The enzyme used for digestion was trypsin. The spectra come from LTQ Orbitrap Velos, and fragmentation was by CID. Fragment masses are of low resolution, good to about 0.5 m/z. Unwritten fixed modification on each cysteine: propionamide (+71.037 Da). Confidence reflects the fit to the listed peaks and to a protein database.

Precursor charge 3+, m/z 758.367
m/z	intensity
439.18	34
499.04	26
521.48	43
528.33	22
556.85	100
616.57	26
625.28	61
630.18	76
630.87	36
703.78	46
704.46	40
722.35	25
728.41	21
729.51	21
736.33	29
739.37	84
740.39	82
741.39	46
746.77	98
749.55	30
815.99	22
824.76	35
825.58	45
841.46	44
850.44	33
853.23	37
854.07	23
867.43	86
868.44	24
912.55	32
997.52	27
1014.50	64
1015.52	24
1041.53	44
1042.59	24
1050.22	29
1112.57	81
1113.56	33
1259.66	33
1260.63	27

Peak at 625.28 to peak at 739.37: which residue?
A residue mass of 114.04, that of asparagine (N), matches the observed gap of 114.09.

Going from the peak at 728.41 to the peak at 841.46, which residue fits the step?
Gap: 113.05 | Match: leucine or isoleucine (L/I) | Residue mass: 113.08

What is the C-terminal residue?
Arginine, written R.

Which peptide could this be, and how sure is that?
SPQSQSLLAEAFFQNGEYTR (very high)

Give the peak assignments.
439.18	y(3)
521.48	b(10) 2+
528.33	b(5)
556.85	b(11) 2+
616.57	y(10) 2+
625.28	y(5)
630.18	b(12) 2+
703.78	b(13) 2+
722.35	y(6)-NH3
728.41	b(7)
739.37	y(6)
815.99	b(15)-H2O 2+
824.76	b(15) 2+
841.46	b(8)
867.43	y(7)
868.44	y(7) 13C
912.55	b(9)
997.52	y(8)-NH3
1014.50	y(8)
1015.52	y(8) 13C
1041.53	b(10)
1042.59	b(10) 13C
1050.22	b(19) 2+
1112.57	b(11)
1113.56	b(11) 13C
1259.66	b(12)
1260.63	b(12) 13C

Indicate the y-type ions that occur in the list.
y3, y5, y6, y7, y8 and y10.

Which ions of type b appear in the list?
b5, b7, b8, b9, b10, b11, b12, b13, b15 and b19.

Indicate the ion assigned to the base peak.
The ion observed at m/z 556.85 is b(11) 2+. It represents the first 11 residues (SPQSQSLLAEA), charge 2+.

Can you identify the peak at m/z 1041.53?
The ion at m/z 1041.53 is b(10), corresponding to the first 10 residues (SPQSQSLLAE), charge 1+.